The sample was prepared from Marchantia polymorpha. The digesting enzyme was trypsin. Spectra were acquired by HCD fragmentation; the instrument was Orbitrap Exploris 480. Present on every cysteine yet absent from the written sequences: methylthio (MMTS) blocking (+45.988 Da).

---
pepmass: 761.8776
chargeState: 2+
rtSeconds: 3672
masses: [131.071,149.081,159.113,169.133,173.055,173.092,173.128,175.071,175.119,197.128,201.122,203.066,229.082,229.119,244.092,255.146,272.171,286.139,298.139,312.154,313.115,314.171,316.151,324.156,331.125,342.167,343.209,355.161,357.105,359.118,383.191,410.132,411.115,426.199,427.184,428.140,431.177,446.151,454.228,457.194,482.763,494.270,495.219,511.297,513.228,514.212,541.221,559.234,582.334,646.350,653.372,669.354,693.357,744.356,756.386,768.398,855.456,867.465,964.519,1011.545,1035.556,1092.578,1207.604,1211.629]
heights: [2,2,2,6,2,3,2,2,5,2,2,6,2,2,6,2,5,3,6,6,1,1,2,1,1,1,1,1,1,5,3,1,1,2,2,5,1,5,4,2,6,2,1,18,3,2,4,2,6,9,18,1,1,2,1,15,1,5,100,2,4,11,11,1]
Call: DSIDGAPVDAAPAAPR (prob. 99%)
PTMs: none
Formula: C64H103N19O24
Calculated mass: 1521.7423 Da
Precursor mass error: -1.1 ppm
Explained intensity: 80%
Backbone bonds with an ion: 13 of 15
Residues the ladder does not order: D1-S2, P12-A13
What each peak is:
y1 175.119
y2 272.171
y3 343.209
y5 511.297
y6 582.334
y7 653.372
y8 768.398
y9 867.465
y10 964.519
y10++ 482.763
y11 1035.556
y12 1092.578
y13 1207.604
b2 203.066
b3 316.151
b4 431.177
b6 559.234
y2-NH3 255.146
y5-NH3 494.270
b3-H2O 298.139
b6-H2O 541.221
a2 175.071
int. PV-CO 169.133
int. DG 173.055
int. SI-CO 173.128
int. PV 197.128
int. SI 201.122
int. ID 229.119
int. DGA 244.092
int. IDG 286.139
int. PVD 312.154
int. DAAP 355.161
int. APVD 383.191
int. PVDAA 454.228